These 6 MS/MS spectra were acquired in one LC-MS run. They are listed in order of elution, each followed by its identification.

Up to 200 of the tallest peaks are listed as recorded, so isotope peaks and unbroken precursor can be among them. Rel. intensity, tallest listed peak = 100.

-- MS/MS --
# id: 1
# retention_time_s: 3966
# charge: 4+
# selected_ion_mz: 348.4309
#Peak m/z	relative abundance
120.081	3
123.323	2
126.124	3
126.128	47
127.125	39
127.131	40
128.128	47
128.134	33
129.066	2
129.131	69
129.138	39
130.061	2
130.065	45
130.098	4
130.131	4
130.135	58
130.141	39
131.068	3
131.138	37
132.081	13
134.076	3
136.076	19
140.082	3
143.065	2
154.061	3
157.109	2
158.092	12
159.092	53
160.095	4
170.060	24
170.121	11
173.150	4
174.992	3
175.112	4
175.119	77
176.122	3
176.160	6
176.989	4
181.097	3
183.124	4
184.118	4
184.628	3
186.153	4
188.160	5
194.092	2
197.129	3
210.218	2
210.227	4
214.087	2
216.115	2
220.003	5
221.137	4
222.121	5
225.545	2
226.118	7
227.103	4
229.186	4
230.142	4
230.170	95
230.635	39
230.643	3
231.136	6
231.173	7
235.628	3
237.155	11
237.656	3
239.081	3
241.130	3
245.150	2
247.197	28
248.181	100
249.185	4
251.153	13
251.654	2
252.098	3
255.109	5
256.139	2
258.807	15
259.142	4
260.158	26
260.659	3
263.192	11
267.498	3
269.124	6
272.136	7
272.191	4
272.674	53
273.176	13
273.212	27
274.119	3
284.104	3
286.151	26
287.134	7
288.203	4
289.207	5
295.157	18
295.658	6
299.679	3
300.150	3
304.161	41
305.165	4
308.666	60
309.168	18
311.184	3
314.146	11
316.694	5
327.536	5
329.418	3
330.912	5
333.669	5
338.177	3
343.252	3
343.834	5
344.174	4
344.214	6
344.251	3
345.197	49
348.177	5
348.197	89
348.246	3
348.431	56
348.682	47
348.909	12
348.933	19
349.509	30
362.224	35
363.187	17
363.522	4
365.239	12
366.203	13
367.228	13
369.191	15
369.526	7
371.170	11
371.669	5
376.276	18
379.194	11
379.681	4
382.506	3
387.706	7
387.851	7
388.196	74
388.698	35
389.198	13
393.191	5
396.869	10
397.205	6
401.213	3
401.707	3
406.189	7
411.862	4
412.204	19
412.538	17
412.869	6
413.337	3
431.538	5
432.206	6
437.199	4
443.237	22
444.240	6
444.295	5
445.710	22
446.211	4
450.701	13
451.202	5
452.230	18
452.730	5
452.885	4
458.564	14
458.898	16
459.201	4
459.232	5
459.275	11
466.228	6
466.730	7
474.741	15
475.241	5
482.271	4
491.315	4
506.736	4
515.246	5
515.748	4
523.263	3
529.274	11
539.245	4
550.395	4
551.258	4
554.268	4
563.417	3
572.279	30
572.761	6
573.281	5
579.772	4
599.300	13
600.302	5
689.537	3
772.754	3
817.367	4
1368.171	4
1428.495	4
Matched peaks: tag reporter (126.124), tag reporter (126.128), tag reporter (127.125), tag reporter (127.131), tag reporter (128.128), tag reporter (128.134), tag reporter (129.131), tag reporter (129.138), tag reporter (130.131), tag reporter (130.135), tag reporter (130.141), tag reporter (131.138), y1-18 (157.109), y1-17 (158.092), imm W (159.092), imm W iso1 (160.095), y1 (175.119), y1 iso1 (176.122), y3-17^2 (222.121), intact tag (230.170), y3^2 (230.635), y3^2 iso1 (231.136), b2^2 (251.153), b2^2 iso1 (251.654), internal RD (272.136), y2-18 (286.151), y2-17 (287.134), y4^2 (295.157), y4^2 iso1 (295.658), b3-17^2 (300.150), y2 (304.161), y2 iso1 (305.165), b3^2 (308.666), b3^2 iso1 (309.168), prec-17^4 (344.174), b1 (345.197), prec^4 (348.431), prec^4 iso1 (348.682), prec^4 iso2 (348.933), b6^3 (363.187), b6^3 iso1 (363.522), y5-18^2 (379.194), y5-17^2 (379.681), y5^2 (388.196), y5^2 iso1 (388.698), y5^2 iso2 (389.198), b4-17^2 (393.191), b4^2 (401.707), y6-17^2 (437.199), y3-17 (443.237), y3-17 iso1 (444.240), y6^2 (445.710), y6^2 iso1 (446.211), b5^2 (466.228), b5^2 iso1 (466.730), y7-17^2 (515.246), y7-17^2 iso1 (515.748), y4-17 (572.279), y4-17 iso1 (573.281), b3-17 (599.300), b3-17 iso1 (600.302)
Suggested sequence: [TMT6plex]-DRDWERER
Confidence: high, 99%
Elemental formula: C55[13C]4H92N19[15N]O19; Backbone bonds with an ion: 7 of 7

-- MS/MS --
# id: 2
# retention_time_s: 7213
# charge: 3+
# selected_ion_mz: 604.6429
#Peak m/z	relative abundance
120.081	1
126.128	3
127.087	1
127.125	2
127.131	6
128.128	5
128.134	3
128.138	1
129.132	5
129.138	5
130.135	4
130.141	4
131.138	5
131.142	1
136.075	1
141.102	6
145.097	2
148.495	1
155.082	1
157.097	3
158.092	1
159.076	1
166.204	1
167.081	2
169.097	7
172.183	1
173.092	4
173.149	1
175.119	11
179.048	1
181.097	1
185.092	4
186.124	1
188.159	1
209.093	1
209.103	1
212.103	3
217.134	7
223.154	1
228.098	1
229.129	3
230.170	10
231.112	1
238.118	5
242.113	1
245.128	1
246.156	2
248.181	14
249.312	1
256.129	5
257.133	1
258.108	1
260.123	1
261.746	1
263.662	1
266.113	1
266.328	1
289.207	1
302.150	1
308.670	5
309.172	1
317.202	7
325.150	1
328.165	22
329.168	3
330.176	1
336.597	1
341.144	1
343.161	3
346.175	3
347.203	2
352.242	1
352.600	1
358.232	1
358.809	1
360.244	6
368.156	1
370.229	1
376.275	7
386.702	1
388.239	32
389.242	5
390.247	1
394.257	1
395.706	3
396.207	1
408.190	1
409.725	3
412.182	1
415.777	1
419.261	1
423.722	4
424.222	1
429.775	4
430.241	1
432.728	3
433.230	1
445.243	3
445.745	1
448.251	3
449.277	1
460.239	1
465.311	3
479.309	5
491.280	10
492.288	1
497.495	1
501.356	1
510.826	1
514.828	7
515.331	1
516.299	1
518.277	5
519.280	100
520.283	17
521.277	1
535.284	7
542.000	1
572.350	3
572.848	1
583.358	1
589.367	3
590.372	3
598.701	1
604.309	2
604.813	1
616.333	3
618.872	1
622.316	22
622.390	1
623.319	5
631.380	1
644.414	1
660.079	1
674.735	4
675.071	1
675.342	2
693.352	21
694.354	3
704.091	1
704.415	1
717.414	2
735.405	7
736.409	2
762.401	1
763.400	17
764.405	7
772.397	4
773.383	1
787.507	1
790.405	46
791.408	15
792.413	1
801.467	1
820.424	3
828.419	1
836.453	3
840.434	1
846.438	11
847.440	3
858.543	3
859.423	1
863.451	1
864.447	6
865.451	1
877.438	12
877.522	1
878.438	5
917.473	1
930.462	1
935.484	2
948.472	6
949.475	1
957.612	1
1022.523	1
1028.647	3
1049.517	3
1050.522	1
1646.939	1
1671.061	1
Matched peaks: imm F (120.081), tag reporter (126.128), tag reporter (127.125), tag reporter (127.131), tag reporter (128.128), tag reporter (128.134), tag reporter (128.138), tag reporter (129.132), tag reporter (129.138), tag reporter (130.135), tag reporter (130.141), tag reporter (131.138), tag reporter (131.142), internal PA-28 (141.102), internal TA-28 (145.097), internal TA-18 (155.082), internal SP-28 (157.097), y1-17 (158.092), internal AS (159.076), internal SP-18 (167.081), internal PA (169.097), internal TA (173.092), y1 (175.119), internal SP (185.092), internal PF-28 (217.134), y2-17 (229.129), intact tag (230.170), internal ASP-18 (238.118), internal TAS-18 (242.113), internal PF (245.128), y2 (246.156), internal ASP (256.129), internal ASP iso1 (257.133), internal TAS (260.123), a1 (289.207), b1 (317.202), internal PFT-18 (328.165), internal PFT-18 iso1 (329.168), y3-17 (330.176), internal SPAS (343.161), internal PFT (346.175), y3 (347.203), a2 (360.244), b2-18 (370.229), y8-18^2 (386.702), b2 (388.239), b2 iso1 (389.242), b2 iso2 (390.247), y8^2 (395.706), y8^2 iso1 (396.207), y4-18 (430.241), y4 (448.251), a3 (491.280), a3 iso1 (492.288), b3 (519.280), b3 iso1 (520.283), y5 (535.284), b4 (616.333), y6 (622.316), y6 iso1 (623.319), y7-18 (675.342), y7 (693.352), y7 iso1 (694.354), a5 (735.405), a5 iso1 (736.409), b5 (763.400), b5 iso1 (764.405), y8-18 (772.397), y8-17 (773.383), y8 (790.405), y8 iso1 (791.408), y8 iso2 (792.413), a6 (836.453), b6-18 (846.438), b6-18 iso1 (847.440), y9-18 (859.423), b6 (864.447), b6 iso1 (865.451), y9 (877.438), y9 iso1 (878.438), b7-18 (917.473), y10-18 (930.462), b7 (935.484), y10 (948.472), y10 iso1 (949.475), b8 (1022.523), y11 (1049.517), y11 iso1 (1050.522)
Suggested sequence: [TMT6plex]-SAMPFTASPASSTTAR
Confidence: high, 99%
Elemental formula: C74[13C]4H127N20[15N]O26S; Backbone bonds with an ion: 15 of 15

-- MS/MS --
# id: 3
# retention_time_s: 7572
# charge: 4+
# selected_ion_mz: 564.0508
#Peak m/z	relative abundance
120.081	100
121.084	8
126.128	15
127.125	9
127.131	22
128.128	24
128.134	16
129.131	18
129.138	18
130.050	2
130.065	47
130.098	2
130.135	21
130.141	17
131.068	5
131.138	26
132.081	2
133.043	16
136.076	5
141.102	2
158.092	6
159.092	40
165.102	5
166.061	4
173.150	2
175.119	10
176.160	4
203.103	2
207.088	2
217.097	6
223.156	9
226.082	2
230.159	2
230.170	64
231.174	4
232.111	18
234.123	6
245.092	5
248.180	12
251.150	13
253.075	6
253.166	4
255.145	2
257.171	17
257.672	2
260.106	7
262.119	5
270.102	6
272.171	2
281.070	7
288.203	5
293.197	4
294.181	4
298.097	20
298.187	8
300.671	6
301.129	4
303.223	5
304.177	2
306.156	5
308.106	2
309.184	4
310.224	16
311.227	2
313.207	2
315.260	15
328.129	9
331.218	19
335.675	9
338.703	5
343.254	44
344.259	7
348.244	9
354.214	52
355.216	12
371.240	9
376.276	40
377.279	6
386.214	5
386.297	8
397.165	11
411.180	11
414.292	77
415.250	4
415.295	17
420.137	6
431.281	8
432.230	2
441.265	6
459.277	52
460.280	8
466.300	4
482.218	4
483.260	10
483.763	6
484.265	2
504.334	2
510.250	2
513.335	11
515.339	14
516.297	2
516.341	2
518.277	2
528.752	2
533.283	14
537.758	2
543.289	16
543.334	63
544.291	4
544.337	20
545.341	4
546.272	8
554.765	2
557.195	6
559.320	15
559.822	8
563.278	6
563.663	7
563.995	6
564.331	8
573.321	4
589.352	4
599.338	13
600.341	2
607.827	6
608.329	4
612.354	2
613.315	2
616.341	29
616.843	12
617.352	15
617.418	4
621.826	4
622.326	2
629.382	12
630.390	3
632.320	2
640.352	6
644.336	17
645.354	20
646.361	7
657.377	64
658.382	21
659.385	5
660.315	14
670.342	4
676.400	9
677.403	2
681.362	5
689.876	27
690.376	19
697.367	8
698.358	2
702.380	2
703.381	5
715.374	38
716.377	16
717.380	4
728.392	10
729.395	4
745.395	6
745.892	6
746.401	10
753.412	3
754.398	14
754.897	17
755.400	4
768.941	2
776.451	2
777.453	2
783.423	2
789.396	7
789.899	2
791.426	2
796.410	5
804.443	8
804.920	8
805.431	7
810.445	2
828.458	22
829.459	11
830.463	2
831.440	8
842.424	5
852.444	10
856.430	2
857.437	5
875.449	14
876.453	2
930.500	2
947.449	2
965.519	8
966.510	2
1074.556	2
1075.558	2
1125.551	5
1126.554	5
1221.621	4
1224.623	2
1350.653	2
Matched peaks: imm F (120.081), imm F iso1 (121.084), tag reporter (126.128), tag reporter (127.125), tag reporter (127.131), tag reporter (128.128), tag reporter (128.134), tag reporter (129.131), tag reporter (129.138), tag reporter (130.135), tag reporter (130.141), tag reporter (131.138), imm Y (136.076), imm W (159.092), intact tag (230.170), intact tag iso1 (231.174), y2^2 (257.171), y2^2 iso1 (257.672), a1 (303.223), b1 (331.218), y3^2 (338.703), y1 (376.276), y1 iso1 (377.279), a2 (431.281), b2-18 (441.265), b2 (459.277), b2 iso1 (460.280), y2 (513.335), y7^2 (559.320), y7^2 iso1 (559.822), y8-17^2 (607.827), y8-17^2 iso1 (608.329), y8^2 (616.341), y8^2 iso1 (616.843), b3 (645.354), b3 iso1 (646.361), y3 (676.400), y3 iso1 (677.403), y9-17^2 (681.362), y9^2 (689.876), y9^2 iso1 (690.376), b4-18 (728.392), b4-18 iso1 (729.395), y10-18^2 (745.395), y10-18^2 iso1 (745.892), b4 (746.401), y10^2 (754.398), y10^2 iso1 (754.897), y10^2 iso2 (755.400), b11^2 (789.396), b11^2 iso1 (789.899), y4 (791.426), y11-17^2 (796.410), y11^2 (804.920), b5-18 (857.437), b5 (875.449), b5 iso1 (876.453), y5-17 (930.500)
Suggested sequence: [TMT6plex]-TQWTEFNGIRDYHK[TMT6plex]
Confidence: high, 99%
Elemental formula: C97[13C]8H155N25[15N]2O28; Backbone bonds with an ion: 11 of 13

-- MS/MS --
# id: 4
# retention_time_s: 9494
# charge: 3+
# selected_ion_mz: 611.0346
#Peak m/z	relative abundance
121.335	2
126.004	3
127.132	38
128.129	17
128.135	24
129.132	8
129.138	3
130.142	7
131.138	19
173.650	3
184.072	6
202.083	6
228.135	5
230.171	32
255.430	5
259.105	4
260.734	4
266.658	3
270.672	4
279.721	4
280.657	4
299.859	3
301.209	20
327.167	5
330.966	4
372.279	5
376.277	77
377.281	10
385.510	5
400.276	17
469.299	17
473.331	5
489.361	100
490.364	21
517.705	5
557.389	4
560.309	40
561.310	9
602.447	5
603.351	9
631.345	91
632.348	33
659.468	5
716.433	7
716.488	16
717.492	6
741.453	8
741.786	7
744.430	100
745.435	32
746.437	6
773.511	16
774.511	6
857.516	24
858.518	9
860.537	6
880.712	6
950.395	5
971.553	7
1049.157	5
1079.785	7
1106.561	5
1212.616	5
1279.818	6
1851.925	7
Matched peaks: tag reporter (127.132), tag reporter (128.129), tag reporter (128.135), tag reporter (129.132), tag reporter (129.138), tag reporter (130.142), tag reporter (131.138), internal NS-18 (184.072), internal NS (202.083), internal LN (228.135), intact tag (230.171), internal NSG (259.105), b1 (301.209), a2 (372.279), y1 (376.277), y1 iso1 (377.281), b2 (400.276), y2 (489.361), y2 iso1 (490.364), b3 (560.309), b3 iso1 (561.310), y3 (602.447), a4 (603.351), b4 (631.345), b4 iso1 (632.348), y4 (659.468), a5 (716.433), y5 (716.488), y5 iso1 (717.492), b5 (744.430), b5 iso1 (745.435), b5 iso2 (746.437), y6 (773.511), y6 iso1 (774.511), b6 (857.516), b6 iso1 (858.518), y7 (860.537), b7 (971.553), b11-17 (1212.616)
Suggested sequence: [TMT6plex]-AVC[Carbamidomethyl]ALLNSGGGIIK[TMT6plex]
Confidence: high, 99%
Elemental formula: C75[13C]8H145N19[15N]2O22S; Backbone bonds with an ion: 13 of 13

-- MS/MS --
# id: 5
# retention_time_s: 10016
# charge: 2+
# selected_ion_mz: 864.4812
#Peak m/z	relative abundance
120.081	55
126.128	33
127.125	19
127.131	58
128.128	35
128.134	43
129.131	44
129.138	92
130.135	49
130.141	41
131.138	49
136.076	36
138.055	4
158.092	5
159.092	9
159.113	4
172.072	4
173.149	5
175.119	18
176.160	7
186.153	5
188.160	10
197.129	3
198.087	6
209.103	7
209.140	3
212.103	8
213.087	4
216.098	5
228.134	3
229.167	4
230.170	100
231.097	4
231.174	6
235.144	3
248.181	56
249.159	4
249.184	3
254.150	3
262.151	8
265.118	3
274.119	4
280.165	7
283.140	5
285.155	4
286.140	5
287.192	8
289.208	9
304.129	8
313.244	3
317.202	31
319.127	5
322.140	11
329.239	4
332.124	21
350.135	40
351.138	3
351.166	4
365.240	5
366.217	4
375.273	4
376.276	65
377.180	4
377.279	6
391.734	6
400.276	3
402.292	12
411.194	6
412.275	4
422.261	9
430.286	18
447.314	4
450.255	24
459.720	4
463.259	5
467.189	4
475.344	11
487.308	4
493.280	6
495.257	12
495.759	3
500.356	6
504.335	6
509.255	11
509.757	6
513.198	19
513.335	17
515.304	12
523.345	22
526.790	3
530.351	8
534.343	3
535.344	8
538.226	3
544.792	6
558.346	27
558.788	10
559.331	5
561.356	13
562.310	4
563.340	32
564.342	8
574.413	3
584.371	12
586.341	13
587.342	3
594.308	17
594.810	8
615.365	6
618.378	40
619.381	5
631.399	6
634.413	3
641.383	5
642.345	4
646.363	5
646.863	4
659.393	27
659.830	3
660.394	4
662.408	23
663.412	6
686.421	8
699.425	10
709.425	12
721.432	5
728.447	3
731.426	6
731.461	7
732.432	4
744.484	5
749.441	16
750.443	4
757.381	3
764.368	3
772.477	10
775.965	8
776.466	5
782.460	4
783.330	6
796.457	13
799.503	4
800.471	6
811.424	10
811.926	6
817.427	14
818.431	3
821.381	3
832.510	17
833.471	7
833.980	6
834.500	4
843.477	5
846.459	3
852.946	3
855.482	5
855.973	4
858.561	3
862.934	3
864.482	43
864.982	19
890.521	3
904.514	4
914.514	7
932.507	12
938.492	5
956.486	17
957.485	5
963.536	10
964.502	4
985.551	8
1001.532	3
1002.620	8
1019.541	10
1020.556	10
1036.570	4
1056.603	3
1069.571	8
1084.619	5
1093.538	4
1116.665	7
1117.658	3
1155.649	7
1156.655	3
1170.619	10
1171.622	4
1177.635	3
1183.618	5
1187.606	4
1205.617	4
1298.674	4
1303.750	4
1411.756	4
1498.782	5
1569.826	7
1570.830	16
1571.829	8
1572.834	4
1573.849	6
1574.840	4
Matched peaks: imm F (120.081), tag reporter (126.128), tag reporter (127.125), tag reporter (127.131), tag reporter (128.128), tag reporter (128.134), tag reporter (129.131), tag reporter (129.138), tag reporter (130.135), tag reporter (130.141), tag reporter (131.138), imm W (159.092), intact tag (230.170), intact tag iso1 (231.174), a1 (289.208), b1 (317.202), y1 (376.276), y1 iso1 (377.279), a2 (402.292), b2-18 (412.275), b2 (430.286), y2 (523.345), a3 (530.351), b3 (558.346), a4 (631.399), b4-18 (641.383), b4 (659.393), b4 iso1 (660.394), y3 (709.425), a5 (744.484), b5 (772.477), y4 (796.457), prec-18^2 (855.482), prec-17^2 (855.973), prec^2 (864.482), prec^2 iso1 (864.982), a6 (904.514), b6 (932.507), y5 (956.486), y5 iso1 (957.485), b7-18 (1001.532), b7 (1019.541), y6 (1069.571), y7 (1170.619), y7 iso1 (1171.622), b8-18 (1187.606), b8 (1205.617), y8 (1298.674), y9 (1411.756)
Suggested sequence: [TMT6plex]-SLQTIC[Carbamidomethyl]SWFK[TMT6plex]
Confidence: high, 99%
Elemental formula: C74[13C]8H128N16[15N]2O20S; Backbone bonds with an ion: 9 of 9

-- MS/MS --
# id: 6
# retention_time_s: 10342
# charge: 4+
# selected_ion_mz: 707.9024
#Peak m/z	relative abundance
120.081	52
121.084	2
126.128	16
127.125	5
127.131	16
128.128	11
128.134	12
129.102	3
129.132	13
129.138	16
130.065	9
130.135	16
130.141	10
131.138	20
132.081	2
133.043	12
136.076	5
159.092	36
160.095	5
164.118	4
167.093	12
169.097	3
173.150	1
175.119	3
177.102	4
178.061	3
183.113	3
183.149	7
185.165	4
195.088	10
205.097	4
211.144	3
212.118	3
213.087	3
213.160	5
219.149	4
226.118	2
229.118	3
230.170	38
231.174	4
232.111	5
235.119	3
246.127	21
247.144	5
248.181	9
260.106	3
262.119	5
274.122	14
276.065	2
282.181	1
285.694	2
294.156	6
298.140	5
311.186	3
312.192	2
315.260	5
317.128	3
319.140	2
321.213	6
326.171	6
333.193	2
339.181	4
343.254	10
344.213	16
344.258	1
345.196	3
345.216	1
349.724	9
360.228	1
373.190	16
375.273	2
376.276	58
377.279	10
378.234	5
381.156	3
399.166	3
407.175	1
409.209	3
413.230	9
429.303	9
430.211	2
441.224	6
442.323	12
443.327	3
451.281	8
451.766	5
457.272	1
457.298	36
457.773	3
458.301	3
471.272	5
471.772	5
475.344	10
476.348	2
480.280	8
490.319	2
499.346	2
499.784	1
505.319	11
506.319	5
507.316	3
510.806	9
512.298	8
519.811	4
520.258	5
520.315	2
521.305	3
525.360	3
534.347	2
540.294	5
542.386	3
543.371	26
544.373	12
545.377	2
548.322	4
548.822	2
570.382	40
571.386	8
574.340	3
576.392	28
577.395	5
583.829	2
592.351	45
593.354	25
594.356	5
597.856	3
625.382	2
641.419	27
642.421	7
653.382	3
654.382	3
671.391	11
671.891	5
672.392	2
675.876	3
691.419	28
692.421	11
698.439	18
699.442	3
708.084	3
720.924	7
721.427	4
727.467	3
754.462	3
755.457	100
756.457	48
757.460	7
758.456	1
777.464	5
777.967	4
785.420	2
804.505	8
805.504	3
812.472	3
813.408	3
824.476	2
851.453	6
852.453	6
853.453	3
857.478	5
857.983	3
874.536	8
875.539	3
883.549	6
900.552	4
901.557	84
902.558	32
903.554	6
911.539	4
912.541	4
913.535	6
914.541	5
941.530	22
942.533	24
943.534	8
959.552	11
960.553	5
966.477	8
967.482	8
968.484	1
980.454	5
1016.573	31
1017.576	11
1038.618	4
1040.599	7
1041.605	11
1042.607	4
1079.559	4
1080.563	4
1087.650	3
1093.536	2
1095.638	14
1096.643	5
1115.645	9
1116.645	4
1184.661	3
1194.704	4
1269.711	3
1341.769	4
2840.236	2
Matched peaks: imm F (120.081), imm F iso1 (121.084), tag reporter (126.128), tag reporter (127.125), tag reporter (127.131), tag reporter (128.128), tag reporter (128.134), tag reporter (129.132), tag reporter (129.138), tag reporter (130.135), tag reporter (130.141), tag reporter (131.138), imm C(cam) (133.043), internal GH-28 (167.093), internal GF-28 (177.102), internal PL-28 (183.149), internal LV-28 (185.165), internal GH (195.088), internal GF (205.097), internal PL (211.144), internal LV (213.160), internal VF-28 (219.149), internal LD (229.118), intact tag (230.170), intact tag iso1 (231.174), internal VC[Carbamidomethyl]-28 (232.111), internal HP (235.119), internal C[Carbamidomethyl]L-28 (246.127), internal VF (247.144), internal VC[Carbamidomethyl] (260.106), internal GGF (262.119), internal C[Carbamidomethyl]L (274.122), internal VGH (294.156), internal GVC[Carbamidomethyl] (317.128), internal GGFG (319.140), internal PLD (326.171), b1 (344.213), b1 iso1 (345.216), internal LVF (360.228), internal VC[Carbamidomethyl]L (373.190), y1 (376.276), y1 iso1 (377.279), a2 (429.303), internal GVC[Carbamidomethyl]L (430.211), internal FVGH (441.224), y6^2 (451.281), b2 (457.298), b2 iso1 (458.301), y2 (475.344), y2 iso1 (476.348), y7-18^2 (510.806), y7^2 (519.811), internal C[Carbamidomethyl]LVF (520.258), y7^2 iso1 (520.315), a3 (542.386), y8^2 (548.322), y8^2 iso1 (548.822), b3 (570.382), b3 iso1 (571.386), y3 (576.392), y3 iso1 (577.395), y9^2 (597.856), b4 (641.419), b4 iso1 (642.421), y10^2 (671.391), y10^2 iso1 (671.891), y10^2 iso2 (672.392), y4 (691.419), y4 iso1 (692.421), b5 (698.439), b5 iso1 (699.442), y11^2 (720.924), y11^2 iso1 (721.427), a6 (727.467), b6 (755.457), b6 iso1 (756.457), b6 iso2 (757.460), y12^2 (777.464), y12^2 iso1 (777.967), y5 (804.505), y5 iso1 (805.504), y13^2 (857.478), y13^2 iso1 (857.983), y6-18 (883.549), y6 (901.557), y6 iso1 (902.558), y6 iso2 (903.554), b8-17 (942.533), prec^3 (943.534), b8 (959.552), b8 iso1 (960.553), b9 (1016.573), b9 iso1 (1017.576), y7 (1038.618), a10 (1087.650), y8 (1095.638), y8 iso1 (1096.643), b10 (1115.645), b10 iso1 (1116.645), y9 (1194.704), y10 (1341.769)
Suggested sequence: [TMT6plex]-NLLAGGFGGVC[Carbamidomethyl]LVFVGHPLDTVK[TMT6plex]
Confidence: high, 99%
Elemental formula: C125[13C]8H212N30[15N]2O33S; Backbone bonds with an ion: 21 of 22
Probably mixed in: [TMT6plex]-IVTPDWVLDC[Carbamidomethyl]VSEK[TMT6plex], 3+, precursor 707.05. Ions: b2 (442.323), y2 (505.319), b3 (543.371), y3 (592.351), y5 (851.453), b6 (941.530), y6 (966.477), b7 (1040.599), y7 (1079.559)

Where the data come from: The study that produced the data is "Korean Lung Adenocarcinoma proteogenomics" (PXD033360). Sampled organism(s): Homo sapiens. Experimental condition: material: lung tissue; clinical group: never-smoker lung adenocarcinoma without EGFR or ALK alteration; extract: tryptic peptides, high-pH reversed-phase fraction, global proteome; fraction: 4. Digestion was done with trypsin. Instrument and fragmentation method: Q Exactive, HCD.